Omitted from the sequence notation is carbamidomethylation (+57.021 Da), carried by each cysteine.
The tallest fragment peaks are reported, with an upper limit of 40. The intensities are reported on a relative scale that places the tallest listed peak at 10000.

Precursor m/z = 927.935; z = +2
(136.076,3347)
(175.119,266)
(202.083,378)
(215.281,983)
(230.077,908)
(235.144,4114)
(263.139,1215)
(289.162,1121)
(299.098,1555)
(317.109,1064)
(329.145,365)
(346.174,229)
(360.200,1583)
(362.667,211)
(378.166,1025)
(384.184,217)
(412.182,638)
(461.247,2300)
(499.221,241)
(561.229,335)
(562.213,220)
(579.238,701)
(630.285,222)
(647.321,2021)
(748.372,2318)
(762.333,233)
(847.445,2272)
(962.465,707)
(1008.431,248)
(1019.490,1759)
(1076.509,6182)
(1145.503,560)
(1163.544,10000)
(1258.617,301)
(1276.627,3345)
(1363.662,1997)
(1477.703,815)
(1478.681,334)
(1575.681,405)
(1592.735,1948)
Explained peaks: y1 +R at 175.119, y3 +GG at 289.162, y4 +A at 360.200, y5 +T at 461.247, y6 +W at 647.321, y7 +T at 748.372, y8 +V at 847.445, y9 +D at 962.465, y10 +G at 1019.490, y11 +G at 1076.509, y12 +S at 1163.544, y13 +L at 1276.627, y14 +S at 1363.662, y15 +N at 1477.703, y16 +D at 1592.735, b2 +YV at 263.139, b3 +D at 378.166, b5 +NS at 579.238, b10 at 1008.431, y13-H2O at 1258.617, b5-H2O at 561.229, b5-NH3 at 562.213, b7-NH3 at 762.333, a2 at 235.144, int NS at 202.083, int DN at 230.077, int DNS-H2O at 299.098, int DNS at 317.109, int VDN at 329.145, Y immonium at 136.076
Proposed peptide: YVDNSLSGGDVTWTAGGR (99%)
Mods: none; Elemental formula: C79H119N23O29; Calculated mass: 1853.8544 Da; Matched intensity: 93%; Cleavages seen: 15 of 17; Residues whose order the peaks leave open: Y1-V2

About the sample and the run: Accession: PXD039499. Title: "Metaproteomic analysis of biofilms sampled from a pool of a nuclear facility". Experimental condition: organism: biofilm bacterial community (Sphingomonas, Caulobacter, Acidovorax); material: biofilm scraped from pool wall; setting: storage pool for radioactive materials in a nuclear facility. Digestion: trypsin. Measurements were performed with Q Exactive HF as the instrument.